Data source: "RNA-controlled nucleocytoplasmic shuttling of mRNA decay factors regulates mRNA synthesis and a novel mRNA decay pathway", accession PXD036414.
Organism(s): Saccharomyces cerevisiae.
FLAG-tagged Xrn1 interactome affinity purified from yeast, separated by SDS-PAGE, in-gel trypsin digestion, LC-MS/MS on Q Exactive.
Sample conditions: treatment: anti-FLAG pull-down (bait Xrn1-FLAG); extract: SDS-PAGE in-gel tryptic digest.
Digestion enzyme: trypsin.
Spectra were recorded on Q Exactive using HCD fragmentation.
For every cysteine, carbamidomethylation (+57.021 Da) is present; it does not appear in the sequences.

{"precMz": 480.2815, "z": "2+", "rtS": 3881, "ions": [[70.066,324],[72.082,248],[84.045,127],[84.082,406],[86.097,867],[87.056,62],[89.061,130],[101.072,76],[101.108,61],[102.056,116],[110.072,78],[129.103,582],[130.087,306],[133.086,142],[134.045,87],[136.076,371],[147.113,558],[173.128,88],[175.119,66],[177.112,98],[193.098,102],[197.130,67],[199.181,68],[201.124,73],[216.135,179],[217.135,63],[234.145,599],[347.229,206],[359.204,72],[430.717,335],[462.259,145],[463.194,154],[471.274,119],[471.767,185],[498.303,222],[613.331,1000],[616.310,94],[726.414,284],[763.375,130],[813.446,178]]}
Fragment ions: 147.11 is y1, 234.15 is y2, 347.23 is y3, 462.26 is y4, 498.30 is b4, 613.33 is b5, 726.41 is b6, 813.45 is b7, 129.10 is y1-H2O, 130.09 is y1-NH3, 216.14 is y2-H2O, 471.27 is precursor-H2O^2, 471.77 is precursor-NH3^2, 173.13 is int IS-CO, 201.12 is int IS, 84.08 is imm(K-NH3), 86.10 is imm(L/I), 101.11 is imm(K)
Interpretation: RILDDISK (confidence 99%)
Modified residues: none
Molecular formula: C41H74N12O14
Precursor mass error: +3.9 ppm
Share of listed intensity explained: 67%
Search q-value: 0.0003
Source protein: Sister chromatid cohesion protein PDS5 (PDS5, Q04264)
Location: 670-677
Taxon: Saccharomyces cerevisiae